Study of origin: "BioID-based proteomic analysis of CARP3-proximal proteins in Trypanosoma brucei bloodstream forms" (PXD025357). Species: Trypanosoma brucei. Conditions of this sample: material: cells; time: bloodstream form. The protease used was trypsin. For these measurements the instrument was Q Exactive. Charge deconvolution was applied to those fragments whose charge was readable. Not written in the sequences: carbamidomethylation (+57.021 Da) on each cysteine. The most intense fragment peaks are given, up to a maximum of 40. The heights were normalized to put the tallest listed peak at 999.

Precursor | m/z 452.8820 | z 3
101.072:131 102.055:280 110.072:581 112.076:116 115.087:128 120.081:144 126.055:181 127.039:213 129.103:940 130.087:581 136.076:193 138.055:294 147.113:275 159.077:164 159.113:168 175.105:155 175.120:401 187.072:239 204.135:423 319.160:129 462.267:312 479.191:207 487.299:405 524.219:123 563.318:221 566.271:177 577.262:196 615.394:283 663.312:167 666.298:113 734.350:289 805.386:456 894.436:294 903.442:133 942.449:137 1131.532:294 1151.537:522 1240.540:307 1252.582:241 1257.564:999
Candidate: VSNNHAAALCDGK 99%
Mods: only the fixed ones | Formula: C54H89N19O20S | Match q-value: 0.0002 | From protein: WD repeat-containing protein 19 (Tb11.03.0880, Q387M5) | Observed mass: 1355.624 Da | Order not fixed by the main ion series: S2-N4, A8-L9
Interpreted peaks: 110.07 (immonium H) | 129.10 (y1-H2O) | 130.09 (y1-NH3) | 147.11 (y1) | 159.11 (a2) | 204.14 (y2) | 319.16 (y3) | 479.19 (y4) | 577.26 (b11(2+)) | 663.31 (y6) | 734.35 (y7) | 805.39 (y8) | 942.45 (y9) | 1240.54 (y12-NH3) | 1257.56 (y12)